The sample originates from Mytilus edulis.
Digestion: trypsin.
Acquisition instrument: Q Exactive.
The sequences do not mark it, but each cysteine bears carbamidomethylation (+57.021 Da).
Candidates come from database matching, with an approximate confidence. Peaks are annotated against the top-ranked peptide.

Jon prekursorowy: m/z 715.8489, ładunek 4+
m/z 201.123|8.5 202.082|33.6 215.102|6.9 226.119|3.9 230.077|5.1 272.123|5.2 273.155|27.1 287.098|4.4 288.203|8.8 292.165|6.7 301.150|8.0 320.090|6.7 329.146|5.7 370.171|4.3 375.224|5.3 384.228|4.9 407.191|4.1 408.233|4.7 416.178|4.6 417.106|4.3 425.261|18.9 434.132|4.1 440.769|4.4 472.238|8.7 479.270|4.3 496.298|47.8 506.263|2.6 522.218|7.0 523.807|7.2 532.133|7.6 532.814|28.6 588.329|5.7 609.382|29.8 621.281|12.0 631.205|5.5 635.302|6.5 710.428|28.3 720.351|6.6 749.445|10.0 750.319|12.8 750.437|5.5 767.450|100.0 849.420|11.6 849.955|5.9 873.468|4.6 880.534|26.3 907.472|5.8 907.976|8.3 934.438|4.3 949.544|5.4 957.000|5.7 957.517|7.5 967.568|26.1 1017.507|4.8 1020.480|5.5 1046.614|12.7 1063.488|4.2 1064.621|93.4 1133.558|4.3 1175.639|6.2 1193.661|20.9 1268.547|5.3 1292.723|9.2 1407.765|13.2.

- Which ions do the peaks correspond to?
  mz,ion
288.203,y2 +IR
425.261,y3 +H
496.298,y4 +A
609.382,y5 +L
710.428,y6 +T
767.450,y7 +G
384.228,y7++
880.534,y8 +L
440.769,y8++
967.568,y9 +S
1064.621,y10 +P
532.814,y10++
1193.661,y11 +E
1292.723,y12 +V
1407.765,y13 +D
849.955,y15++ +YK
907.472,y16++ +D
957.000,y17++ +V
202.082,b3 +SGG
301.150,b4 +V
416.178,b5 +D
408.233,y3-NH3
479.270,y4-NH3
749.445,y7-H2O
375.224,y7-H2O++
1046.614,y10-H2O
523.807,y10-H2O++
588.329,y11-H2O++
273.155,a4
201.123,int. SL
215.102,int. VD
230.077,int. DN
272.123,int. GVD
287.098,int. DNG
292.165,int. YK
320.090,int. GM[+15.9949]D
329.146,int. VDN
407.191,int. DYK
434.132,int. DNGM[+15.9949]
472.238,int. KDVE
506.263,int. VDYK
522.218,int. DYKD
907.976,y16++ 13C

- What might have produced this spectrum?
    SGGVDNGM[+15.9949]DVVDYKDVEPSLGTLAHIR (0.99)

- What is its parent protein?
  SLC3A1 (MEDL_48134, A0A8S3TWK2), residues 175 to 201; the same sequence is also encoded elsewhere (other genes: 1).